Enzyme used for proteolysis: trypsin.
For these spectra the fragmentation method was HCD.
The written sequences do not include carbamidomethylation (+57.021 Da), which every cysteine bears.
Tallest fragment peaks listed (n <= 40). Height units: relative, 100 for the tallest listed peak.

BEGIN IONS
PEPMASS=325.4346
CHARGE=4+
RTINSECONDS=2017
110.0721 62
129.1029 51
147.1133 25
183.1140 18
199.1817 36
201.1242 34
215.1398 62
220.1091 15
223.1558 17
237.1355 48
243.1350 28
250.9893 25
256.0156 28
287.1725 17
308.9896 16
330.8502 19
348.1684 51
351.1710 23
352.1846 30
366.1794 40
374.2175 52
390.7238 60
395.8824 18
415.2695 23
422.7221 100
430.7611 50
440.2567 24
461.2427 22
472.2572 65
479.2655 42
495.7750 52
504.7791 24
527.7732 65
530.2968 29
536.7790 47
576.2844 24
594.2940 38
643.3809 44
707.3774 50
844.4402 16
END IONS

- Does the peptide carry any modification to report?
  Yes. Reportable: oxidation on M10.

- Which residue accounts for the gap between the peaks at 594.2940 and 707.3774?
  The match is leucine or isoleucine (L/I): gap 113.0834, residue mass 113.0841.

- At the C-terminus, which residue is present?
  K, that is, lysine.

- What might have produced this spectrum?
  ILEVHIDKGM(+15.99)K
Confidence: 0.99

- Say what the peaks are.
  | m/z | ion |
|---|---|
| 110.07 | immonium H |
| 129.10 | y1-H2O |
| 147.11 | y1 |
| 199.18 | a2 |
| 215.14 | internal LE-CO |
| 237.14 | internal VH |
| 243.14 | internal LE |
| 287.17 | y3-CH4SO |
| 348.17 | internal EVH-H2O |
| 351.17 | y3 |
| 366.18 | internal EVH |
| 390.72 | y7-CH4SO++ |
| 395.88 | y10+++ |
| 415.27 | y4-CH4SO |
| 422.72 | y7++ |
| 440.26 | y8-CH4SO++ |
| 472.26 | y8++ |
| 479.27 | y4 |
| 504.78 | y9-CH4SO++ |
| 527.77 | y9-H2O++ |
| 530.30 | y5-CH4SO |
| 536.78 | y9++ |
| 576.28 | y5-H2O |
| 594.29 | y5 |
| 643.38 | y6-CH4SO |
| 707.38 | y6 |
| 844.44 | y7 |

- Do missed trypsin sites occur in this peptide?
  1, after K8.

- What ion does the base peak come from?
  m/z 422.7221 represents y7++, namely the last 7 residues (HIDKGMK), charge 2+.

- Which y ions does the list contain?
  y1, y3, y4, y5, y6, y7, y8, y9 and y10.